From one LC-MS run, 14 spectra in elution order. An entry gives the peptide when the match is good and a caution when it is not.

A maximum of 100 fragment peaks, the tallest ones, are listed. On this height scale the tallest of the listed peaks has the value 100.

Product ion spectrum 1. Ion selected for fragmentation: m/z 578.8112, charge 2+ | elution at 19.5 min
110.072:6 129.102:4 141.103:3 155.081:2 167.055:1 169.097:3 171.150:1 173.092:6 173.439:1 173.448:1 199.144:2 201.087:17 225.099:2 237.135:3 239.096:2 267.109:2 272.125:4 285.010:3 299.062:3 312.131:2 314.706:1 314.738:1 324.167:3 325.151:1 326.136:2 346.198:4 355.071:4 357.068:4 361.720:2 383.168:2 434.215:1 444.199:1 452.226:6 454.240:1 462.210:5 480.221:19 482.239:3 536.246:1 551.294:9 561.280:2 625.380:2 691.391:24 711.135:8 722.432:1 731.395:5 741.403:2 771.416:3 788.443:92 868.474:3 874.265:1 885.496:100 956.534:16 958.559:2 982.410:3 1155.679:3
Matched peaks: {"y_5": 691.391, "y_5(2+)": 346.198, "y_6": 788.443, "y_7": 885.496, "y_8": 956.534, "b_2": 201.087, "b_3": 272.125, "y_6-17": 771.416, "y_7-17": 868.474, "a_2": 173.092, "AP-28 internal": 141.103, "AP internal": 169.097}
Leading candidate: AEAPPPQKRY (confidence 0.90)
Mods: none | Calculated mass: 1155.6037 Da | Cleavages seen: 4 of 9 | Protein match: tRNA (guanine-N(7)-)-methyltransferase (METTL1, Q9UBP6)

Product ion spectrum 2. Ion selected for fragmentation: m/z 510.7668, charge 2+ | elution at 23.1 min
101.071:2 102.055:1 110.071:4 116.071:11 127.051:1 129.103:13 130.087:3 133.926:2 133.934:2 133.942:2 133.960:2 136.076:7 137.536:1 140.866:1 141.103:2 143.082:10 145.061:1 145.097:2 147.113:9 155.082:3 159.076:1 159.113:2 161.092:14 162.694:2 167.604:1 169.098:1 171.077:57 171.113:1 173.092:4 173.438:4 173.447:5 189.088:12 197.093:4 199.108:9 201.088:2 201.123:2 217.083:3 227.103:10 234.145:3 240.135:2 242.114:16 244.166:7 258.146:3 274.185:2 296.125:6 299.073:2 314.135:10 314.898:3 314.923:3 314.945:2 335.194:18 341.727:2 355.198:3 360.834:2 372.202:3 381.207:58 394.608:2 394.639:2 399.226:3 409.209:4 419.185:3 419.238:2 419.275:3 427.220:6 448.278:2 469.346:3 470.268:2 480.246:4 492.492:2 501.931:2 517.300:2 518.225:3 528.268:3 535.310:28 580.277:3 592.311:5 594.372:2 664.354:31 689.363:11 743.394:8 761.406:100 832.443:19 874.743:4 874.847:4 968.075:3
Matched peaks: {"y_1": 147.113, "y_2": 234.145, "y_3": 335.194, "y_4": 448.278, "y_5": 535.310, "y_6": 664.354, "y_7": 761.406, "y_7(2+)": 381.207, "y_8": 832.443, "b_2": 189.088, "y_1-18": 129.103, "y_1-17": 130.087, "y_5-18": 517.300, "y_7-18": 743.394, "y_7-18(2+)": 372.202, "b_2-18": 171.077, "b_3-18": 242.114, "a_2": 161.092, "AP-28 internal": 141.103, "TA-28 internal": 145.097, "TA-18 internal": 155.082, "AP internal": 169.098, "TA internal": 173.092, "PE-28 internal": 199.108, "SI internal": 201.123, "ES internal": 217.083, "PE internal": 227.103, "PES-18 internal": 296.125, "PES internal": 314.135, "PESI internal": 427.220, "PESIT internal": 528.268, "Imm-E": 102.055}
Leading candidate: STAPESITSK (confidence 0.99)
Mods: none | Calculated mass: 1019.5135 Da | Cleavages seen: 8 of 9 | Protein match: G2/mitotic-specific cyclin-B3 (CCNB3, Q8WWL7)

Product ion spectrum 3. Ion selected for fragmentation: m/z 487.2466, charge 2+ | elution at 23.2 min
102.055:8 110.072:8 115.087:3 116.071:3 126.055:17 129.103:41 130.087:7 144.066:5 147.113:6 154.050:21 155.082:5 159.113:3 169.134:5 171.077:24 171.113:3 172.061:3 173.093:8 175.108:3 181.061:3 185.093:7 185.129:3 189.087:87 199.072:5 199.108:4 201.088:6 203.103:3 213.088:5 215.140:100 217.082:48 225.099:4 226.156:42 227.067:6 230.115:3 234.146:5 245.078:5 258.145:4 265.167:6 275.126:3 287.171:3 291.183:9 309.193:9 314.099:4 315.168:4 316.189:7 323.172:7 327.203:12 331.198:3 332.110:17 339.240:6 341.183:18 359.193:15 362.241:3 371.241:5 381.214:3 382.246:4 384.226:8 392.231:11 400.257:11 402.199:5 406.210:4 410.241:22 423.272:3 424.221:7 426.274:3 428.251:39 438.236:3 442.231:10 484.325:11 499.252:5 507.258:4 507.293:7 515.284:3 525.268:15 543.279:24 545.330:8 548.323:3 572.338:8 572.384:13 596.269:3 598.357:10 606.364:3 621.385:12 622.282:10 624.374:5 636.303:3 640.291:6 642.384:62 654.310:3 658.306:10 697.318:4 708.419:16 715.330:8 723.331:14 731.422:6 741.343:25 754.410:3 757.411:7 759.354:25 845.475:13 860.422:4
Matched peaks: {"y_2": 215.140, "y_3": 316.189, "y_5": 545.330, "y_6": 642.384, "y_7": 757.411, "b_2": 217.082, "b_3": 332.110, "b_6": 658.306, "b_7": 759.354, "y_6-18": 624.374, "b_2-18": 199.072, "b_3-18": 314.099, "b_6-18": 640.291, "b_7-18": 741.343, "a_2": 189.087, "PKT-18 internal": 309.193, "PKT internal": 327.203, "KTT internal": 331.198, "DPK internal": 341.183, "PKTT internal": 428.251, "DPKT internal": 442.231, "Imm-E": 102.055}
Leading candidate: SEDPKTTPV (confidence 0.99)
Mods: none | Calculated mass: 972.4764 Da | Cleavages seen: 5 of 8 | Protein match: Synphilin-1 (SNCAIP, Q9Y6H5)
Likely interfering peptide: KSADPLKSK (2+), giving y_1 147.113, y_2 234.146, b_3 287.171, y_3 362.241, b_4 402.199, b_5 499.252, y_8 845.475

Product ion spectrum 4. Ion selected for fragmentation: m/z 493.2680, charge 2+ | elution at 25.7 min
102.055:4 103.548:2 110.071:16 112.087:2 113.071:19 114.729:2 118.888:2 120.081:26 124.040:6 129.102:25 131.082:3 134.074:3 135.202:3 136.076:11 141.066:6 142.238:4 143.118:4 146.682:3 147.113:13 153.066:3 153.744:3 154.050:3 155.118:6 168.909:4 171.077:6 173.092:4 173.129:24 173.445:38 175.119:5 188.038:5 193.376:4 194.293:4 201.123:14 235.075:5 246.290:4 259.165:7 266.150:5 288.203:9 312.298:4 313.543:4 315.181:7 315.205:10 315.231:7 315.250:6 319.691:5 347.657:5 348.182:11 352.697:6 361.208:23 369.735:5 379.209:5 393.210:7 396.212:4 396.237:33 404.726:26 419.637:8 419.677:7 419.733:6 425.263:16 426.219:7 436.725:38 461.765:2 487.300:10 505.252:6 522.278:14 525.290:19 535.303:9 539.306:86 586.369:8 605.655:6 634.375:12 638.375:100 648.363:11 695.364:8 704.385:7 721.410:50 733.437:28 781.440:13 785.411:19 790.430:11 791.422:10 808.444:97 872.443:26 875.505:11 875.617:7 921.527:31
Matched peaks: {"y_2": 288.203, "y_3": 425.263, "y_4": 539.306, "y_5": 638.375, "y_5(2+)": 319.691, "y_6": 785.411, "y_6(2+)": 393.210, "y_7": 872.443, "y_7(2+)": 436.725, "b_2": 201.123, "y_4-17": 522.278, "y_6-64": 721.410, "y_6-64(2+)": 361.208, "y_7-64": 808.444, "y_7-64(2+)": 404.726, "b_7-64": 790.430, "a_2": 173.129, "Imm-H": 110.071, "Imm-R-17": 112.087}
Leading candidate: LSM[+15.9949]VNHRL (confidence 0.99)
Mods: oxidation on M3 | Calculated mass: 984.5175 Da | Cleavages seen: 6 of 7 | Protein match: Integrin alpha-3 (ITGA3, P26006)

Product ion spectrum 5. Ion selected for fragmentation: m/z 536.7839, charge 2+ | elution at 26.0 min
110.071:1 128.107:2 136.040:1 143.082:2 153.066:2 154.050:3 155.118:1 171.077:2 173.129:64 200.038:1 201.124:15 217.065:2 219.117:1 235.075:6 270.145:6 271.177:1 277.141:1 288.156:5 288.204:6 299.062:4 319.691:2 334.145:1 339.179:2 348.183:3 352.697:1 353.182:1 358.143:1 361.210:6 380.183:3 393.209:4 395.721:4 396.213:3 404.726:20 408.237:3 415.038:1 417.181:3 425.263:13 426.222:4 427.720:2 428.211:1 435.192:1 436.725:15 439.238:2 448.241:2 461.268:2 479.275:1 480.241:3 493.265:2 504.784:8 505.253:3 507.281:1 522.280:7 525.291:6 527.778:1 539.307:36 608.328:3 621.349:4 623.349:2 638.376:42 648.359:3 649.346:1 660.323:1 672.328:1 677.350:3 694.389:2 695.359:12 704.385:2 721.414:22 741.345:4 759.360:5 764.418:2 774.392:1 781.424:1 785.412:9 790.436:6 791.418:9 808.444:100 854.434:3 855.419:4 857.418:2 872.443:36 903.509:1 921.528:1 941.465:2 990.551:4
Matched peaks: {"y_2": 288.204, "y_3": 425.263, "y_4": 539.307, "y_5": 638.376, "y_5(2+)": 319.691, "y_6": 785.412, "y_6(2+)": 393.209, "y_7": 872.443, "y_7(2+)": 436.725, "y_8(2+)": 493.265, "b_2": 201.124, "b_3": 288.156, "b_4": 435.192, "b_8": 941.465, "y_2-17": 271.177, "y_3-17": 408.237, "y_4-17": 522.280, "y_5-17": 621.349, "y_6-64": 721.414, "y_6-64(2+)": 361.210, "y_7-64": 808.444, "y_7-18": 854.434, "y_7-17": 855.419, "y_7-64(2+)": 404.726, "y_7-18(2+)": 427.720, "y_7-17(2+)": 428.211, "y_8-64": 921.528, "y_8-64(2+)": 461.268, "b_3-18": 270.145, "b_4-18": 417.181, "a_2": 173.129, "p-64(2+)": 504.784, "p-18(2+)": 527.778, "SM[+15.9949]-18 internal": 217.065, "SM[+15.9949] internal": 235.075, "SM[+15.9949]V internal": 334.145, "VNHR internal": 507.281, "Imm-H": 110.071}
Leading candidate: SLSM[+15.9949]VNHRL (confidence 0.99)
Mods: oxidation on M4 | Calculated mass: 1071.5495 Da | Cleavages seen: 8 of 8 | Protein match: Integrin alpha-3 (ITGA3, P26006)

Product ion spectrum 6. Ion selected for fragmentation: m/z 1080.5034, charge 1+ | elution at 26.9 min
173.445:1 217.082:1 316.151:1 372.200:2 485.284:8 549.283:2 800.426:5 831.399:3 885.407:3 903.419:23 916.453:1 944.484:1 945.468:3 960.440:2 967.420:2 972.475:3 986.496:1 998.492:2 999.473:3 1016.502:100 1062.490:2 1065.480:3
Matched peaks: {"y_4": 549.283, "b_2": 217.082, "b_3": 316.151, "y_4-64": 485.284, "y_7-64": 800.426, "b_8-64": 885.407, "p-64": 1016.502, "p-18": 1062.490}
Leading candidate: SEVTDNM[+15.9949]RI (confidence 0.90)
Mods: oxidation on M7 | Calculated mass: 1079.4917 Da | Cleavages seen: 3 of 8 | Protein match: Retinaldehyde dehydrogenase 3 (ALDH1A3, P47895)

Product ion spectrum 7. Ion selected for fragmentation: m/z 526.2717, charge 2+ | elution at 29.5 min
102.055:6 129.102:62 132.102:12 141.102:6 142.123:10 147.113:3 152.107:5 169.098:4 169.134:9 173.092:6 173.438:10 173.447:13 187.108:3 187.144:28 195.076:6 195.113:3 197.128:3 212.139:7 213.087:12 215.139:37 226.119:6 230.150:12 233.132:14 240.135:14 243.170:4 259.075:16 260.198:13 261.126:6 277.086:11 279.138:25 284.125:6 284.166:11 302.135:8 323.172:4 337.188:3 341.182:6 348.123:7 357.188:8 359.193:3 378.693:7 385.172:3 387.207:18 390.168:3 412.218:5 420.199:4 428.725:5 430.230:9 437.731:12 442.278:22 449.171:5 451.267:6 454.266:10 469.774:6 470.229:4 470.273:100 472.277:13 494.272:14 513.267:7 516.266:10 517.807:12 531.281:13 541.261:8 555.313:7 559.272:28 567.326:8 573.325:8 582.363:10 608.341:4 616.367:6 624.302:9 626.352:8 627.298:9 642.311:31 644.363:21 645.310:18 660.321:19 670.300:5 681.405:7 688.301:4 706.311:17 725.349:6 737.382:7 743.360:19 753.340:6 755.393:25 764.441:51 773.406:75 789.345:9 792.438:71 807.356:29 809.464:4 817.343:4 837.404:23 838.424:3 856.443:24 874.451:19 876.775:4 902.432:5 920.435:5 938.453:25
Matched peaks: {"y_1": 132.102, "y_2": 279.138, "y_7": 837.404, "y_8": 938.453, "b_2": 215.139, "b_4": 472.277, "b_5": 573.325, "b_6": 644.363, "b_7": 773.406, "b_7(2+)": 387.207, "b_8": 920.435, "y_2-18": 261.126, "y_3-18": 390.168, "y_5-64": 516.266, "y_6-64": 645.310, "y_8-64": 874.451, "b_2-18": 197.128, "b_4-18": 454.266, "b_5-18": 555.313, "b_6-18": 626.352, "b_7-18": 755.393, "b_7-17(2+)": 378.693, "b_8-64": 856.443, "b_8-18": 902.432, "a_2": 187.144, "a_6": 616.367, "p-64(2+)": 494.272, "ETA-18 internal": 284.125, "ETA internal": 302.135, "TKE-18 internal": 341.182, "AEM[+15.9949] internal": 348.123, "TKE internal": 359.193, "KETA internal": 430.230, "TAEM[+15.9949] internal": 449.171, "Imm-E": 102.055}
Leading candidate: LTKETAEM[+15.9949]L (confidence 0.99)
Mods: oxidation on M8 | Calculated mass: 1050.5267 Da | Cleavages seen: 7 of 8 | Protein match: Ankyrin repeat domain-containing protein 50 (ANKRD50, Q9ULJ7)

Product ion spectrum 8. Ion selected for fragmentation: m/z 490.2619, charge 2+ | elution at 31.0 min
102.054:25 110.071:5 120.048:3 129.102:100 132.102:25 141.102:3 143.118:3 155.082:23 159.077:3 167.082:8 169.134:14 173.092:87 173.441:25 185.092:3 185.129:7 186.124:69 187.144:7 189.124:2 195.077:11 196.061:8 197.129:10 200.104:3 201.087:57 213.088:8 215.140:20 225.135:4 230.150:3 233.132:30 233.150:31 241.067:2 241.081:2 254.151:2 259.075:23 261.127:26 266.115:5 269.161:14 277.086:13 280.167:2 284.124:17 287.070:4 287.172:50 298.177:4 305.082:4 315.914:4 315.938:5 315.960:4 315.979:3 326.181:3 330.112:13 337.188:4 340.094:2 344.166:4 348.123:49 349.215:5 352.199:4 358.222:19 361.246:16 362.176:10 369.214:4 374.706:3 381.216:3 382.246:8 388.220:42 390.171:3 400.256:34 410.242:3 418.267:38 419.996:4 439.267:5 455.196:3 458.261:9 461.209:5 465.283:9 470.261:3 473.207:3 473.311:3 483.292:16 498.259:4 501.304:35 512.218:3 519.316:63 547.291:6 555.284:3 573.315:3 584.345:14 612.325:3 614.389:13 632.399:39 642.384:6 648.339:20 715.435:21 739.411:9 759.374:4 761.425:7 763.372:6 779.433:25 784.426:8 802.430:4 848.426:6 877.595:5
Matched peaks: {"y_1": 132.102, "y_2": 233.150, "y_3": 361.246, "y_4": 418.267, "y_5": 519.316, "y_6": 632.399, "y_7": 779.433, "b_2": 201.087, "b_3": 348.123, "b_4": 461.209, "b_8": 848.426, "y_2-18": 215.140, "y_4-18": 400.256, "y_5-18": 501.304, "y_6-18": 614.389, "y_7-64": 715.435, "y_7-18": 761.425, "y_7-18(2+)": 381.216, "b_3-64": 284.124, "b_3-18": 330.112, "b_5-64": 498.259, "b_8-64": 784.426, "a_2": 173.092, "p-64(2+)": 458.261, "TG internal": 159.077, "GK internal": 186.124, "KT internal": 230.150, "M[+15.9949]I-28 internal": 233.132, "EM[+15.9949]-18 internal": 259.075, "M[+15.9949]I internal": 261.127, "TGK-18 internal": 269.161, "EM[+15.9949] internal": 277.086, "TGK internal": 287.172, "M[+15.9949]IT-18 internal": 344.166, "M[+15.9949]IT internal": 362.176, "TGKT internal": 388.220, "EM[+15.9949]I internal": 390.171, "Imm-E": 102.054}
Leading candidate: AEM[+15.9949]ITGKTL (confidence 0.50); or AEM[+15.9949]LTGKTL (confidence 0.50)

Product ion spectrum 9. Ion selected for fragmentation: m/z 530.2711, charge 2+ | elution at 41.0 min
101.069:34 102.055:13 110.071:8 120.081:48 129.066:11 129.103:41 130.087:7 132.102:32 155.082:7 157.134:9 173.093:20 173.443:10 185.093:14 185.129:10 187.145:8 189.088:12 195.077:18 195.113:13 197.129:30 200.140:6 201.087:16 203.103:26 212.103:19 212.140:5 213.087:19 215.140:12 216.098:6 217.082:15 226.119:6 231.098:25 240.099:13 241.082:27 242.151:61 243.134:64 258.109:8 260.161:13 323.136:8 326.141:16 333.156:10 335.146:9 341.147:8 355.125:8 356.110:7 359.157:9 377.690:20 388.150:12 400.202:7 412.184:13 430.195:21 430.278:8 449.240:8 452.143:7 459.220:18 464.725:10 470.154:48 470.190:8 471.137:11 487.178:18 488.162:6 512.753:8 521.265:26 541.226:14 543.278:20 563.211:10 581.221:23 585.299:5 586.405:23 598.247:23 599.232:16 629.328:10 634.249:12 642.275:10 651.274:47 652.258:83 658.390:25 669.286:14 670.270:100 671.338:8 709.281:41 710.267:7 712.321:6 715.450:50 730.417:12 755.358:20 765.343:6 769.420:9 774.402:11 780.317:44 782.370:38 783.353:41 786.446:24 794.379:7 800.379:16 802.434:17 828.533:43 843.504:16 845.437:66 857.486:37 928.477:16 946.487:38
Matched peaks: {"y_1": 132.102, "y_2": 260.161, "y_7": 802.434, "b_2": 258.109, "b_4": 488.162, "b_7": 800.379, "b_8(2+)": 464.725, "y_2-18": 242.151, "y_2-17": 243.134, "b_2-18": 240.099, "b_2-17": 241.082, "b_3-18": 355.125, "b_3-17": 356.110, "b_4-18": 470.154, "b_4-17": 471.137, "b_5-18": 598.247, "b_5-17": 599.232, "b_6-18": 669.286, "b_6-17": 670.270, "b_6-18(2+)": 335.146, "b_7-18": 782.370, "b_7-17": 783.353, "p-18(2+)": 521.265, "DDK internal": 359.157, "DDKA internal": 430.195, "Imm-E": 102.055}
Leading candidate: QEDDKALQL (confidence 0.99)
Mods: none | Calculated mass: 1058.5244 Da | Cleavages seen: 4 of 8 | Protein match: Citron Rho-interacting kinase (CIT, O14578)

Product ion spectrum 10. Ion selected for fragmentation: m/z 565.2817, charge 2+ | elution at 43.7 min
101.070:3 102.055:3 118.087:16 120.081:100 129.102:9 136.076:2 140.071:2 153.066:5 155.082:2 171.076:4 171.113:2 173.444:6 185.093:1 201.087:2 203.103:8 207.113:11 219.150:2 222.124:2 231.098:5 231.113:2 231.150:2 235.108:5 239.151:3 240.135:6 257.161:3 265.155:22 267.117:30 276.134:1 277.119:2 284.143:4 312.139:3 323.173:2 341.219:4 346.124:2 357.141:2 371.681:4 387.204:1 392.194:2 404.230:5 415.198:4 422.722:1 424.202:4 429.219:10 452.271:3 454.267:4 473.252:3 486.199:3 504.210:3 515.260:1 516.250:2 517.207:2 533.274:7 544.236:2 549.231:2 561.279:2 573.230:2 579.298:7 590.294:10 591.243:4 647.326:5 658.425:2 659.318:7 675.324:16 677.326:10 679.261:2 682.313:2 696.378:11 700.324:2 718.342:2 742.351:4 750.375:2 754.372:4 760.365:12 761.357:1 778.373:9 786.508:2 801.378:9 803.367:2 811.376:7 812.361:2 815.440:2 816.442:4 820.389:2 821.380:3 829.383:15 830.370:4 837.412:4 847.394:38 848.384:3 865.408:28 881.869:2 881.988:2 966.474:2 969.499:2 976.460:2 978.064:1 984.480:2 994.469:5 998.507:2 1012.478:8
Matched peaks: {"y_1": 118.087, "y_2": 265.155, "b_2": 257.161, "b_3": 404.230, "b_4": 533.274, "b_5": 590.294, "b_6": 677.326, "b_7": 778.373, "b_8": 865.408, "b_9": 1012.478, "b_2-18": 239.151, "b_2-17": 240.135, "b_3-17": 387.204, "b_4-18": 515.260, "b_4-17": 516.250, "b_6-18": 659.318, "b_7-18": 760.365, "b_8-18": 847.394, "b_8-17": 848.384, "b_8-18(2+)": 424.202, "b_9-18": 994.469, "a_7": 750.375, "a_8": 837.412, "a_9": 984.480, "SF-28 internal": 207.113, "SF internal": 235.108, "QF internal": 276.134, "FE internal": 277.119, "Imm-Q": 101.070, "Imm-E": 102.055, "Imm-F": 120.081}
Leading candidate: KQFEGSTSFV (confidence 0.99)
Mods: none | Calculated mass: 1128.5451 Da | Cleavages seen: 8 of 9 | Protein match: Syntaxin-binding protein 6 (STXBP6, Q8NFX7)

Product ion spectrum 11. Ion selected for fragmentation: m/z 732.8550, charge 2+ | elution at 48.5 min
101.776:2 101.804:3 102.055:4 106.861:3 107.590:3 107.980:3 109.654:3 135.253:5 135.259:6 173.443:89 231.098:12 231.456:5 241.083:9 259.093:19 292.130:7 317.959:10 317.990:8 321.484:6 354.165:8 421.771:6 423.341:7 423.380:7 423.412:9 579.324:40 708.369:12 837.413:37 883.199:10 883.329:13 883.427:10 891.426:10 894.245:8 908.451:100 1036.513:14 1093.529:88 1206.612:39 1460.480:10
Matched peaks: {"y_4": 579.324, "y_5": 708.369, "y_6": 837.413, "y_7": 908.451, "y_8": 1036.513, "y_9": 1093.529, "y_10": 1206.612, "b_2": 259.093, "y_2-18": 292.130, "y_7-17": 891.426, "b_2-18": 241.083, "b_3-18": 354.165, "a_1": 102.055, "a_2": 231.098}
Leading candidate: EELGQAEELRQY (confidence 0.99)
Mods: none | Calculated mass: 1463.6892 Da | Cleavages seen: 7 of 11 | Protein match: NBPF family member NBPF3 (NBPF3, Q9H094)

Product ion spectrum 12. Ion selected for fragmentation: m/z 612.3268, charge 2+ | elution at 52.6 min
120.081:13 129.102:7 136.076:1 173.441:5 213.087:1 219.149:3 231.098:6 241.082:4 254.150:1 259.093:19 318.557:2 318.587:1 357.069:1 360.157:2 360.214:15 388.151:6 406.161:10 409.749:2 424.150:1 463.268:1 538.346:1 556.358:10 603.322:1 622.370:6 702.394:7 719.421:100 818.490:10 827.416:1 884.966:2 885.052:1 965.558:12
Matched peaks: {"y_5": 622.370, "y_6": 719.421, "y_6(2+)": 360.214, "y_7": 818.490, "y_7(2+)": 409.749, "y_8": 965.558, "b_2": 259.093, "b_3": 406.161, "y_6-17": 702.394, "b_2-18": 241.082, "b_3-18": 388.151, "a_2": 231.098, "p-18(2+)": 603.322, "VPG internal": 254.150, "PGVKR internal": 538.346, "Imm-F": 120.081, "Imm-Y": 136.076}
Leading candidate: EEFVPGVKRY (confidence 0.90)
Mods: none | Calculated mass: 1222.6346 Da | Cleavages seen: 4 of 9 | Protein match: Tigger transposable element-derived protein 5 (TIGD5, Q53EQ6)

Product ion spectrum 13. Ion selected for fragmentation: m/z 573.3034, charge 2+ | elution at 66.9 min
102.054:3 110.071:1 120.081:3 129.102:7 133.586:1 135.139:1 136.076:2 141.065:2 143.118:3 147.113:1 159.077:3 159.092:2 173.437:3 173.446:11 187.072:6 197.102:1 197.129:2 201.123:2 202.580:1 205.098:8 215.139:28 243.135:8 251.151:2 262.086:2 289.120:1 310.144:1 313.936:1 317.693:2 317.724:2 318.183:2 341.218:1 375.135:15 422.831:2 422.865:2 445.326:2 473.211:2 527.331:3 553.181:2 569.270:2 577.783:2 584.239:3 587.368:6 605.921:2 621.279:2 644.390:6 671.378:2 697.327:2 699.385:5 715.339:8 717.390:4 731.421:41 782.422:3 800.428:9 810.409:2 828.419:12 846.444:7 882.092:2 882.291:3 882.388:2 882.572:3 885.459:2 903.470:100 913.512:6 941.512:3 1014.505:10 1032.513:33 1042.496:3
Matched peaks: {"y_1": 205.098, "y_2": 318.183, "y_4": 587.368, "y_5": 644.390, "y_6": 731.421, "y_7": 846.444, "y_8": 903.470, "y_9": 1032.513, "b_2": 243.135, "b_7": 715.339, "b_8": 828.419, "b_9": 941.512, "y_8-18": 885.459, "y_9-18": 1014.505, "b_7-18": 697.327, "b_8-18": 810.409, "a_2": 215.139, "a_8": 800.428, "a_9": 913.512, "EG-28 internal": 159.077, "EG internal": 187.072, "Imm-E": 102.054, "Imm-W": 159.092}
Leading candidate: LEGDSGRLLW (confidence 0.99)
Mods: none | Calculated mass: 1144.5877 Da | Cleavages seen: 9 of 9 | Protein match: Fatty acid synthase (FASN, P49327)

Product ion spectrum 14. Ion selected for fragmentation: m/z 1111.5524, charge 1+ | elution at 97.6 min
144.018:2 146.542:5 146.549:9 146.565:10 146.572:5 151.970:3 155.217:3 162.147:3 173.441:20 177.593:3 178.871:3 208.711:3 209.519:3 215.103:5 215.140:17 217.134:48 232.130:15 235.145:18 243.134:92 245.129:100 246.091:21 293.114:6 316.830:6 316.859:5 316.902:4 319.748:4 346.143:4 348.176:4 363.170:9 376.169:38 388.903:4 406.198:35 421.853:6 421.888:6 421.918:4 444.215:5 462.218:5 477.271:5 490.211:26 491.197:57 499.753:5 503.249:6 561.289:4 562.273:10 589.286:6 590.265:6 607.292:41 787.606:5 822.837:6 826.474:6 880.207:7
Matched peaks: {"y_2": 232.130, "y_3": 363.170, "y_5": 607.292, "b_2": 243.134, "b_3": 406.198, "y_5-17": 590.265, "a_2": 215.140, "PFM internal": 376.169, "PFMN internal": 490.211}
Leading candidate: IEYVPFMNV (confidence 0.99)
Mods: none | Calculated mass: 1110.5420 Da | Cleavages seen: 5 of 8 | Protein match: Calpain-7 (CAPN7, Q9Y6W3)

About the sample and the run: This sample is of Homo sapiens origin. Protease: none. Measured on Orbitrap Fusion.